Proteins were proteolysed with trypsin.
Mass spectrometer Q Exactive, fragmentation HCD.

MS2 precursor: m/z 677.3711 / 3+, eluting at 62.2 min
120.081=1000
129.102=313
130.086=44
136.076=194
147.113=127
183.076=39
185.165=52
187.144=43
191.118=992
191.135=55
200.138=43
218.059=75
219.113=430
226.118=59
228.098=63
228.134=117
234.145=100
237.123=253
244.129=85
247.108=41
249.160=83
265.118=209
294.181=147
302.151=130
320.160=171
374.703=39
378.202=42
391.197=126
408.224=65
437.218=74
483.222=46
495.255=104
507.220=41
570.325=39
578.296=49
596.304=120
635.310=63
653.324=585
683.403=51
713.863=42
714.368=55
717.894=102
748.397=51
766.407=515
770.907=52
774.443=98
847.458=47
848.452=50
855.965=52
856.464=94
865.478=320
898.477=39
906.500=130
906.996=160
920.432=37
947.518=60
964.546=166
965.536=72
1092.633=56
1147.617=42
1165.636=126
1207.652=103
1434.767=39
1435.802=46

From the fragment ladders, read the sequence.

Since the precursor at m/z 677.3711 has charge 3+, its neutral mass is 2029.091 Da.

For the y series, read from the C-terminus and start from water plus a proton (19.018):
y1 147.113: +128.095 = K
y2 294.181: +147.068 = F
y3 408.224: +114.043 = N
y4 495.255: +87.031 = S
y6 653.324: +158.069 = perhaps A + S, or G + T (order unknown)
y7 766.407: +113.083 = L/I
y8 865.478: +99.071 = V
y9 964.546: +99.068 = V
y10 1092.633: +128.087 = K
y11 1207.652: +115.019 = D
From the final y ion to the full peptide (MH+): 822.45 = a gap of unknown composition

b ions read from the N-terminal end; the starting point is a proton (1.007):
b2 219.113: +218.106 = perhaps A + F (order unknown)
b3 320.160: +101.047 = T
b4 483.222: +163.062 = Y
b5 596.304: +113.082 = L/I
b(n) 1165.636: +569.332 = a gap of unknown composition

The complement of y 1207.652 lies 227.15 from b 596.304: perhaps A + R, or K + V (order unknown)

Result: {218.106}TYL{227.15}DKVVL{158.069}SNFK, incomplete where a mass is shown. L is written for L/I.

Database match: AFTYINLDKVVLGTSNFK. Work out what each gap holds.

AF weighs 218.106, for the gap of 218.106.
NL weighs 227.127, for the gap of 227.15.
GT weighs 158.069, for the gap of 158.069.
Its calculated mass is 2029.088 Da, and the precursor gives 2029.091.

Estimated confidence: very high
Peak annotations: imm F (120.08) | y1-H2O (129.10) | y1-NH3 (130.09) | imm Y (136.08) | y1 (147.11) | a2 (191.12) | internal IN-CO (200.14) | b2 (219.11) | internal IN (228.13) | internal TY-CO (237.12) | internal DK (244.13) | internal TY-H2O (247.11) | internal TY (265.12) | y2 (294.18) | b3-H2O (302.15) | b3 (320.16) | y7-H2O++ (374.70) | internal TYI (378.20) | y3-NH3 (391.20) | y3 (408.22) | b4 (483.22) | y4 (495.26) | b5-H2O (578.30) | b5 (596.30) | y6-H2O (635.31) | y6 (653.32) | b13++ (717.89) | y7-H2O (748.40) | y7 (766.41) | y14++ (774.44) | y8-H2O (847.46) | y8-NH3 (848.45) | y15++ (855.97) | y15++ M+1 (856.46) | y8 (865.48) | y16++ (906.50) | y16++ M+1 (907.00) | y9-NH3 (947.52) | y9 (964.55) | y10 (1092.63) | b10-H2O (1147.62) | b10 (1165.64) | y11 (1207.65)